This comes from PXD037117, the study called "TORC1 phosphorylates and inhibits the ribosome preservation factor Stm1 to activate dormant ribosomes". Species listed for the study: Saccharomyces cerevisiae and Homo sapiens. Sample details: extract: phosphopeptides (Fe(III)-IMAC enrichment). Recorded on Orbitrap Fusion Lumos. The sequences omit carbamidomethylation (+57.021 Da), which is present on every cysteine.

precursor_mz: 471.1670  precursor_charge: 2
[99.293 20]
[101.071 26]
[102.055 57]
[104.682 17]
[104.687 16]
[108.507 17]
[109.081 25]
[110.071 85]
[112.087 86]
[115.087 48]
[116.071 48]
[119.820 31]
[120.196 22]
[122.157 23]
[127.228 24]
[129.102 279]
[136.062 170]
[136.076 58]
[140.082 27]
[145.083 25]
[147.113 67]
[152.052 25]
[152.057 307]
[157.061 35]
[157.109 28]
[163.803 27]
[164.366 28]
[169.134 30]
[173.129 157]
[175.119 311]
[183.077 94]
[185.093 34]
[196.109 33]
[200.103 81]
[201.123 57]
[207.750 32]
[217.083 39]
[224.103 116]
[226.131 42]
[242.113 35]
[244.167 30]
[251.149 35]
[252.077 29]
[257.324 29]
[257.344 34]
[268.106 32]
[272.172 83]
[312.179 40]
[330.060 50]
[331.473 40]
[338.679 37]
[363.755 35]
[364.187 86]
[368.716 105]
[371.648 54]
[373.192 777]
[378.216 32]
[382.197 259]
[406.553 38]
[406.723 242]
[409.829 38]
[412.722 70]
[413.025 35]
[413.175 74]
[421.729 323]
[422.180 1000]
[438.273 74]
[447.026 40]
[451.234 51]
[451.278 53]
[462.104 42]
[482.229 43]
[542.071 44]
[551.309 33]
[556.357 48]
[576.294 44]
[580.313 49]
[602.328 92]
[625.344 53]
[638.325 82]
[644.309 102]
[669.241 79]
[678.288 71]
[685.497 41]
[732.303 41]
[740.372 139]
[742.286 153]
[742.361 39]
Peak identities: 175.119 y1, 272.172 y2, 157.109 y1-H2O, 742.286 y6-H3PO4, 371.648 y6-H3PO4++, 669.241 b6-H3PO4, 422.180 prec-H3PO4++, 110.071 Imm-H, 112.087 Imm-R-NH3
Proposed peptides:
#1 THS(+79.97)S(+79.97)PPR, probability 0.55
#2 T(+79.97)HS(+79.97)SPPR, probability 0.25
#3 T(+79.97)HSS(+79.97)PPR, probability 0.15
The doubt is over which residue is modified.